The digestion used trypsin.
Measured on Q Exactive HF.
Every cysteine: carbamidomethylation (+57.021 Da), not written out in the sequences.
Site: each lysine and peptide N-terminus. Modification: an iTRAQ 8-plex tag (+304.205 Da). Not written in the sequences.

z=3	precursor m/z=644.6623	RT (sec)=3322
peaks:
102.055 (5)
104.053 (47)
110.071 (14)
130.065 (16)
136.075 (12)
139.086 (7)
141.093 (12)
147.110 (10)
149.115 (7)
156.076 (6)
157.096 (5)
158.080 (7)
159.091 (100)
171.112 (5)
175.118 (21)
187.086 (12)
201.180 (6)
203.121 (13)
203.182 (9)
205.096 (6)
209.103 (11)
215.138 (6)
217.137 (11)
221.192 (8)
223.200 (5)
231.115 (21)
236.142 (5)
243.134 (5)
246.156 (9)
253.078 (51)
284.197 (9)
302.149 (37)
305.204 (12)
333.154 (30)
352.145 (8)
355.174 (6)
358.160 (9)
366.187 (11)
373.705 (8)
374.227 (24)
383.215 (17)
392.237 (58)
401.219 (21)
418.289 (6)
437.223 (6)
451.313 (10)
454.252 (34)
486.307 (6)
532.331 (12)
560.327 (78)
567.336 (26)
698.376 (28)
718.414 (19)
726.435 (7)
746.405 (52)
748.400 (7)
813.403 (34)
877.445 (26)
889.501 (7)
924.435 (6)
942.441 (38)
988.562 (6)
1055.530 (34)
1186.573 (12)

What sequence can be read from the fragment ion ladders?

The uncharged mass of the precursor at m/z 644.6623 (3+) is 1930.965 Da.

y ions, from the C-terminus, starting at water plus a proton (19.018):
y1 175.118: +156.100 = R
y2 246.156: +71.038 = A
y3 383.215: +137.059 = H
y4 454.252: +71.037 = A
y5 567.336: +113.084 = L/I
y6 698.376: +131.040 = M
y7 813.403: +115.027 = D
y8 942.441: +129.038 = E
y9 1055.530: +113.089 = L/I
y10 1186.573: +131.043 = M
Between the last y ion and the whole peptide (MH+): 745.40 = a gap (residues unknown)

With a proton (1.007) as the starting point, the b ladder from the N-terminus reads:
b ion 560.327: +559.320 = a gap (residues unknown)
b ion 746.405: +186.078 = W
b ion 877.445: +131.040 = M

Together the steps give [gap 559.320]WMLEDMLAHAR, with each open stretch written as its mass. Any L could be I.

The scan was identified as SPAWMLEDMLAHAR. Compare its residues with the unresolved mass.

559.320 Da is (itraq8)-SPA, whose residues add up to 559.327.
The whole peptide comes to 1930.970 Da, against 1930.965 measured.

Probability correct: 99%
Annotation:
  102.055 imm E
  104.053 imm M
  110.071 imm H
  159.091 imm W
  175.118 y1
  209.103 int(AH)
  215.138 int(LE-CO)
  243.134 int(LE)
  246.156 y2
  355.174 int(PAW)
  358.160 int(LED)
  366.187 y3-NH3
  383.215 y3
  437.223 y4-NH3
  454.252 y4
  560.327 b3
  567.336 y5
  698.376 y6
  718.414 a4
  746.405 b4
  813.403 y7
  877.445 b5
  924.435 y8-H2O
  942.441 y8
  1055.530 y9
  1186.573 y10